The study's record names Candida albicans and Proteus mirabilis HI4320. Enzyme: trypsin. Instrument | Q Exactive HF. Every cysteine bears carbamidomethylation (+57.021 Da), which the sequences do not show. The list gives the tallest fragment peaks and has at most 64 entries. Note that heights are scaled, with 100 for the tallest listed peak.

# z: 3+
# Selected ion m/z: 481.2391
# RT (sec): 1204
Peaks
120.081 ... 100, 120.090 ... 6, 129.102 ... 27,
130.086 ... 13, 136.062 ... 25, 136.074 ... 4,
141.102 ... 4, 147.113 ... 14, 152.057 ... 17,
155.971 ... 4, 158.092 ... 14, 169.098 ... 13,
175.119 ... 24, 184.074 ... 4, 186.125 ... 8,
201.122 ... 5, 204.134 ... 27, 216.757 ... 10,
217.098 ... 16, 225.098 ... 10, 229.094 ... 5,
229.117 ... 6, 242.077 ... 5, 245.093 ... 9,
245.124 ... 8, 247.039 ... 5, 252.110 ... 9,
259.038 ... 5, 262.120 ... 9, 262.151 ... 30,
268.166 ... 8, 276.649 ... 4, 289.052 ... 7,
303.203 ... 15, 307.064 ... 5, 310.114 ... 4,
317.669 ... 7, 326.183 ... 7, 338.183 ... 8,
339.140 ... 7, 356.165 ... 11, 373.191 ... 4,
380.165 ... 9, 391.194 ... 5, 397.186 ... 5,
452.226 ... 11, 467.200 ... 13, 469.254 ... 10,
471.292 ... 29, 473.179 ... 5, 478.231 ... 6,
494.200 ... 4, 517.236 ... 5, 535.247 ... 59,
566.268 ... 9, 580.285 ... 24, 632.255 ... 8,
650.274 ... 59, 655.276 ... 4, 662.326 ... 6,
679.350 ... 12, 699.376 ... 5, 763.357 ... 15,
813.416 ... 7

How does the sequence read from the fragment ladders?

A neutral mass of 1440.695 Da follows from the precursor at m/z 481.2391 with charge 3+.

y-ion series, C-terminus onward, starting at 19.018 (water plus a proton):
y1 175.119: +156.101 = R
y2 262.151: +87.032 = S
y3 391.194: +129.043 = E
y4 478.231: +87.037 = S
y5 535.247: +57.016 = G
y6 650.274: +115.027 = D
y7 763.357: +113.083 = L/I
How far from the last y ion to MH+? 678.35 = an unresolved gap

Here is the b series, read from the N-terminus and starting from a proton (1.007):
b2 201.122: +200.115 = possibly L/I + S, or T + V
b3 338.183: +137.061 = H
b4 452.226: +114.043 = N
b5 580.285: +128.059 = Q
b6 679.350: +99.065 = V

Together the steps give <200.115>HNQVLDGSESR, with each open stretch written as its mass. I and L are not distinguished.

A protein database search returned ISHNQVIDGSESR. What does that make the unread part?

The gap of 200.115 is IS, calculated 200.116.
Total: 1440.696 Da calculated, 1440.695 Da from the precursor.

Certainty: confident
Annotated peaks: 158.092 y1-NH3 | 175.119 y1 | 201.122 b2 | 245.124 y2-NH3 | 262.151 y2 | 338.183 b3 | 339.140 SHN internal | 391.194 y3 | 452.226 b4 | 467.200 SHNQ internal | 478.231 y4 | 517.236 y5-H2O | 535.247 y5 | 580.285 b5 | 650.274 y6 | 662.326 b6-NH3 | 679.350 b6 | 763.357 y7
Likely co-fragmented peptide: FNNNPAVGK/2 at m/z 480.75, with 147.113 y1 | 204.134 y2 | 262.120 b2 | 303.203 y3 | 471.292 y5 | 699.376 y7 | 813.416 y8